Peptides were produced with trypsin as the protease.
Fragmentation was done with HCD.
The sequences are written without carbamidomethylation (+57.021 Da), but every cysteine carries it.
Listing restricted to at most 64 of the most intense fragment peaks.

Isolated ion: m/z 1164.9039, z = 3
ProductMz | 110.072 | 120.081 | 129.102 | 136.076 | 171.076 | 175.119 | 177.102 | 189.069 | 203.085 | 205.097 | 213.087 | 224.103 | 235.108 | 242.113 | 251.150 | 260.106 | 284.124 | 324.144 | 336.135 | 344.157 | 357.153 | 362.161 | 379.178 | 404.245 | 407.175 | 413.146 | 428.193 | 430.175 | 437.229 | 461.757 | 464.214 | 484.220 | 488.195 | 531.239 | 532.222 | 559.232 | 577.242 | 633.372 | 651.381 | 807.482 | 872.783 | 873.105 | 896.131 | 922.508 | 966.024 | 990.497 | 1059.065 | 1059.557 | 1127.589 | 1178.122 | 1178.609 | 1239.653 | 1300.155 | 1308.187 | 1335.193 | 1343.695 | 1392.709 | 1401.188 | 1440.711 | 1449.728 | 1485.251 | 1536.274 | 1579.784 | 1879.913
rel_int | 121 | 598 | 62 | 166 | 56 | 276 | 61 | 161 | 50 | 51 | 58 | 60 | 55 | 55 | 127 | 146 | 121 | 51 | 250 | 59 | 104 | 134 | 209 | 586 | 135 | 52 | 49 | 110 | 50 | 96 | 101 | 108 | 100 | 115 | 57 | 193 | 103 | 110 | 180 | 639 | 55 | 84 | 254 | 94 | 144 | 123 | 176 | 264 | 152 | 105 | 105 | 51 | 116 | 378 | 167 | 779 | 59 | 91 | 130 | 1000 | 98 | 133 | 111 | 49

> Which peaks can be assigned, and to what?
imm H 110.072 | imm F 120.081 | imm Y 136.076 | y1 175.119 | internal GF-CO 177.102 | b2 189.069 | internal GF 205.097 | internal PD 213.087 | internal FS 235.108 | internal APD 284.124 | internal HW 324.144 | b3 336.135 | y6(2+) 404.245 | y7(2+) 461.757 | b6-H2O 577.242 | y6 807.482 | y7 922.508 | y15(2+) 966.024 | y16(2+) 1059.065 | y17(2+) 1127.589 | y18(2+) 1178.122 | y20(2+) 1308.187 | y21-NH3(2+) 1335.193 | y21(2+) 1343.695 | y22-NH3(2+) 1392.709 | y22(2+) 1401.188 | y23-H2O(2+) 1440.711 | y23(2+) 1449.728 | y24(2+) 1485.251

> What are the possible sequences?
- MGFSTAPDAPYTHWKQTVFYLEDYLTVRR - 0.99

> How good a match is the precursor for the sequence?
With a calculated m/z of 1164.9064, the error comes to -2.1 ppm.

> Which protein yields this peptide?
Protein arginine N-methyltransferase 8 (PRMT8, Q9NR22), residues 322 to 350.